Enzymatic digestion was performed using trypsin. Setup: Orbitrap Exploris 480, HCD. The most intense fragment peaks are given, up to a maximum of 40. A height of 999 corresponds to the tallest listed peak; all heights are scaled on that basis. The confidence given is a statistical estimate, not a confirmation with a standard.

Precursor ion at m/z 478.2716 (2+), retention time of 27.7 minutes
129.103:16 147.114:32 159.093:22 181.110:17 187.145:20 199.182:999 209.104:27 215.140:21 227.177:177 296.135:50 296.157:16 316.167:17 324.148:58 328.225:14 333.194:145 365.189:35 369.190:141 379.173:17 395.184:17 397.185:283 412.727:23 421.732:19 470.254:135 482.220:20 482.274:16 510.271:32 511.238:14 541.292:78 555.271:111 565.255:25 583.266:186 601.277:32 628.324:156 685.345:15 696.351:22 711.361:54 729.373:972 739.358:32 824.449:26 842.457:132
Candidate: LITSAHWK (confidence 0.99)
Modified residues: none
Precursor error: -0.1 ppm
Explained intensity: 84%
Backbone bonds with an ion: 7 of 7
Peak labels:
  199.182 a2
  729.373 y6
  397.185 internal-TSAH
  227.177 b2
  628.324 y5
  333.194 y2
  470.254 y3
  842.457 y7
  541.292 y4
  324.148 internal-HW
  711.361 y6-H2O
  296.135 internal-SAH
  365.189 y6++
  147.114 y1
  209.104 internal-AH
  824.449 y7-H2O
  412.727 y7-H2O++
  159.093 immonium W
  215.140 internal-IT
  482.220 internal-SAHW
  187.145 internal-IT-CO
  421.732 y7++
  316.167 y2-NH3
  395.184 internal-AHW
  181.110 internal-AH-CO
  129.103 y1-H2O
  328.225 b3